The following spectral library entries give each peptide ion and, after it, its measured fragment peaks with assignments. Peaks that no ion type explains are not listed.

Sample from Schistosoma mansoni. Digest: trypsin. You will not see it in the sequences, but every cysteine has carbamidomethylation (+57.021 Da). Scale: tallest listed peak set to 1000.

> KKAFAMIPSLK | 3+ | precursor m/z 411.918
86.095  1000 imm L/I | 444.281  510 y4 | 677.381  211 b6 | 129.102  208 b2^2 | 120.081  161 imm F | 347.228  144 y3 | 147.113  132 y1 | 260.197  110 y2 |
104.053  106 imm M | 185.092  101 int. PS | 280.165  93 int. IPS-H2O | 167.082  74 int. PS-H2O | 130.086  74 y1-NH3 | 426.271  64 y4-H2O | 557.365  53 y5 | 660.358  36 b6-NH3 |
546.341  35 b5 | 173.128  28 int. SL-CO | 298.176  24 int. IPS | 257.197  18 b2 | 475.302  17 b4 | 421.192  16 int. AFAM | 242.186  16 y2-H2O | 290.149  16 int. AFA |
222.644  15 y4^2 | 219.114  15 int. AF | 201.124  14 int. SL | 191.118  13 int. AF-CO | 329.218  13 y3-H2O
Match probability: 0.99